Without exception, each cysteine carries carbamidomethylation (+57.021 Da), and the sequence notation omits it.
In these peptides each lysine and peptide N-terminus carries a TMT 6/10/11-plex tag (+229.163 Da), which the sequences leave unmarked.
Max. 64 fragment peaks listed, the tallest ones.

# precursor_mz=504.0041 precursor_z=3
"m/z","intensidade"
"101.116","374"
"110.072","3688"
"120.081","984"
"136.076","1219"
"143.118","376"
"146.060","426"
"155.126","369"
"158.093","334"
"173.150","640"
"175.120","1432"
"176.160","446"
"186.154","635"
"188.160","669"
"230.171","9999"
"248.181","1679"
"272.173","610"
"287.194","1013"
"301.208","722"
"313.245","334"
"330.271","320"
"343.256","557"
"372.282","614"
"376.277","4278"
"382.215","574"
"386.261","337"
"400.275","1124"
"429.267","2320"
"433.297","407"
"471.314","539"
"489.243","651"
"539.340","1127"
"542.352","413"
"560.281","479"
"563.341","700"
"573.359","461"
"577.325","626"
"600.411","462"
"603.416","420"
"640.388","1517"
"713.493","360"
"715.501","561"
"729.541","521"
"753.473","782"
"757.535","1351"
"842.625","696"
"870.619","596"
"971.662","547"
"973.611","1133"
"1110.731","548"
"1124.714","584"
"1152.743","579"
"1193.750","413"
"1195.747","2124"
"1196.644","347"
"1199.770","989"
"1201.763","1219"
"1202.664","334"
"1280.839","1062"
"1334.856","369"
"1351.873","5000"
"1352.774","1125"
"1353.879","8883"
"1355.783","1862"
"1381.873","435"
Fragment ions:
* 376.277 = y1
* 539.340 = y2
* 640.388 = y3
* 753.473 = y4
* 1110.731 = y5
* 287.194 = b1
* 400.275 = b2
* 757.535 = b3
* 870.619 = b4
* 971.662 = b5
* 372.282 = a2
* 729.541 = a3
* 842.625 = a4
* 136.076 = imm Y
* 230.171 = intact tag
Possible sequences:
  GLKITYK | 99%
Elemental formula: C63[13C]12H127N12[15N]3O16; Calculated mass: 1508.9899 Da; Matched intensity: 34%; Bonds covered: 6 of 6; Source protein: Desmoglein-2 (DSG2, Q14126); Residues: 82-88; Taxon: Homo sapiens

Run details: The sample analysed here came from Homo sapiens. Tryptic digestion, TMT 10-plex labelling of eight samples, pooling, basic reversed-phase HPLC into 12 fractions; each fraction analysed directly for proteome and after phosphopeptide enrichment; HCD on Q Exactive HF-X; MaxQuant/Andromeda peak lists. The sample: strain: iPSC line with NKX2-1 GFP and SFTPC tdTomato reporters; material: iPSC-derived alveolar epithelial type 2 cells; genotype: doxycycline-inducible KRAS G12D in AAVS1; extract: whole proteome; tmt mix: doxycycline vs vehicle. The enzyme used for digestion was trypsin. Run on Q Exactive HF-X. Multiply charged fragments may be listed at their singly charged m/z, since the data were charge-deconvoluted.